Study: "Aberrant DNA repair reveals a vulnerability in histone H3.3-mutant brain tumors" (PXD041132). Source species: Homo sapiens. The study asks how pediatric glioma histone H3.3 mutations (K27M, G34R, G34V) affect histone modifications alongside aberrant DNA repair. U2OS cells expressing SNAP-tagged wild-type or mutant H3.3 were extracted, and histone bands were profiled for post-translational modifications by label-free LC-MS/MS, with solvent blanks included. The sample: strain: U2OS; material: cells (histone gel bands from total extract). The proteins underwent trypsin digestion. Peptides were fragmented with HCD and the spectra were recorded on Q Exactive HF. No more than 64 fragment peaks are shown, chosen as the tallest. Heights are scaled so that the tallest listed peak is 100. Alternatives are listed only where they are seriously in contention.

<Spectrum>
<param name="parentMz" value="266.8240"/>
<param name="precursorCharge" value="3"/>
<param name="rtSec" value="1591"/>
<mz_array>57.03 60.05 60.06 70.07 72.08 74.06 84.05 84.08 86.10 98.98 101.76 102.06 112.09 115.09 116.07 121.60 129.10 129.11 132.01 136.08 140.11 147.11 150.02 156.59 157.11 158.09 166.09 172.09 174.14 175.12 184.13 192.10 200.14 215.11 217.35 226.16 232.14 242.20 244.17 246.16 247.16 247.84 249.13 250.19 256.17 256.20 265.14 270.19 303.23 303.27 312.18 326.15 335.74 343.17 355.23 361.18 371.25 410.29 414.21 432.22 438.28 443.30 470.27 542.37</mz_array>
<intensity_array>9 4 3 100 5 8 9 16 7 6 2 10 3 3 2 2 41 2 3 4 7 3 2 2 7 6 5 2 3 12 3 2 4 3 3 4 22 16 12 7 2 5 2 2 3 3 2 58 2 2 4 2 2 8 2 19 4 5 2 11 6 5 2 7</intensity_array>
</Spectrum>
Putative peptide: RIPAEGR (secure)
Chemical formula: C33H59N13O10
Intensity explained: 60%
Bond coverage: 5 of 6
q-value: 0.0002
Source protein: Glyoxylate reductase/hydroxypyruvate reductase (GRHPR, Q9UBQ7)
Location: 14-20
Measured neutral mass: 797.450 Da
Peak labels: 70.07: immonium P | 84.05: immonium E-H2O | 86.10: immonium L/I | 102.06: immonium E | 112.09: immonium R-NH3 | 129.11: a1 | 157.11: y1-H2O | 158.09: y1-NH3 | 172.09: y3-H2O^2 | 175.12: y1 | 184.13: b3^2 | 215.11: y2-NH3 | 232.14: y2 | 242.20: a2 | 265.14: y5^2 | 270.19: b2 | 343.17: y3-H2O | 361.18: y3 | 410.29: a4 | 414.21: y4-H2O | 432.22: y4 | 438.28: b4